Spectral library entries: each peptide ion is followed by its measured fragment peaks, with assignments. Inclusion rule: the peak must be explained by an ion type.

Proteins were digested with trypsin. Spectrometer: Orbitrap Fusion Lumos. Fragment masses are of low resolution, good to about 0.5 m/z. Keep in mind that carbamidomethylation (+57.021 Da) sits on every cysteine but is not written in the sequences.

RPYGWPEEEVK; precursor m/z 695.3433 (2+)
129.21 [36] = a1,
147.13 [67] = y1,
226.28 [13] = a2,
228.29 [14] = y2-H2O,
246.24 [68] = y2,
254.24 [33] = b2,
357.30 [18] = y3-H2O,
375.38 [11] = y3,
504.37 [15] = y4,
572.90 [25] = b9++,
632.38 [10] = a5,
660.36 [52] = b5,
686.67 [100] = precursor-H2O++,
730.49 [18] = y6,
886.47 [33] = b7,
1015.48 [36] = b8,
1136.57 [30] = y9,
1144.54 [78] = b9,
1145.50 [13] = b9 M+1,
1243.57 [19] = b10
Assignment confidence: near certain, 99%

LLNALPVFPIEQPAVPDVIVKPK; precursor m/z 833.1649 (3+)
120.17 [41] = imm F,
129.15 [100] = y1-H2O,
171.20 [28] = b3++,
199.23 [63] = a2,
227.17 [61] = b2,
244.23 [63] = y2,
341.19 [40] = b3,
372.30 [25] = y3,
395.30 [29] = b4-NH3,
412.29 [78] = b4,
525.42 [28] = b5,
815.56 [50] = y15++,
888.99 [45] = y16++,
895.62 [34] = y8,
987.08 [37] = y18++,
1162.73 [37] = y11
Assignment confidence: near certain, 99%

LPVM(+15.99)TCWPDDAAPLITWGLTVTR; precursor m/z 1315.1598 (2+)
159.07 [24] = imm W,
175.26 [60] = y1,
183.06 [29] = a2,
211.19 [42] = b2,
276.27 [36] = y2,
310.21 [23] = b3,
375.22 [46] = y3,
457.23 [99] = b4,
476.19 [41] = y4,
530.24 [33] = a5,
558.17 [24] = b5,
646.37 [56] = y6,
690.38 [27] = a6,
700.36 [22] = b6-H2O,
718.40 [65] = b6,
832.38 [55] = y7,
876.43 [69] = a7,
904.42 [32] = b7,
933.56 [89] = y8,
1046.49 [25] = y9,
1256.72 [100] = y11,
1327.80 [39] = y12,
1398.68 [44] = y13,
1725.72 [52] = y16
Assignment confidence: near certain, 99%

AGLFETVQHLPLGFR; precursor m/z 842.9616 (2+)
120.21 [17] = imm F,
129.14 [5] = b2,
175.18 [13] = y1,
242.18 [22] = b3,
361.28 [8] = a4 or y3-H2O,
379.34 [10] = y3,
389.26 [7] = b4,
490.34 [6] = a5,
518.27 [7] = b5,
571.36 [5] = y5-H2O,
572.33 [8] = y5-NH3,
584.30 [11] = y10++,
589.39 [100] = y5,
590.30 [7] = y5 M+1,
601.33 [11] = b6-H2O,
619.31 [7] = b6,
648.84 [6] = y11++,
700.38 [10] = b7-H2O,
702.42 [30] = y6,
718.45 [5] = b7,
722.42 [16] = y12++,
779.03 [7] = y13++,
834.09 [13] = precursor-H2O++,
839.52 [45] = y7,
950.51 [7] = y8-NH3,
955.49 [6] = a9,
967.54 [43] = y8,
968.48 [6] = y8 M+1,
983.46 [13] = b9,
1066.59 [19] = y9,
1068.62 [6] = a10,
1096.54 [14] = b10,
1167.61 [24] = y10,
1296.66 [14] = y11
Assignment confidence: near certain, 99%

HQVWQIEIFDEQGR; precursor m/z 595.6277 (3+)
110.13 [22] = imm H,
120.11 [73] = imm F,
159.12 [15] = imm W,
175.15 [20] = y1,
215.19 [16] = y2-NH3,
232.22 [12] = y2,
249.13 [13] = b2-NH3,
266.18 [33] = b2,
276.27 [29] = b4++,
340.39 [36] = b5++,
347.20 [13] = b3-H2O,
360.21 [24] = y3,
365.28 [41] = b3,
366.24 [12] = b3 M+1,
489.30 [59] = y4,
490.26 [20] = y4 M+1,
551.30 [32] = b4,
552.29 [12] = b4 M+1,
604.30 [68] = y5,
605.30 [22] = y5 M+1,
679.37 [76] = b5,
751.35 [100] = y6,
752.40 [48] = y6 M+1,
792.41 [28] = b6,
864.45 [51] = y7,
865.43 [34] = y7 M+1,
921.51 [40] = b7,
975.52 [15] = y8-H2O,
993.49 [32] = y8
Assignment confidence: near certain, 99%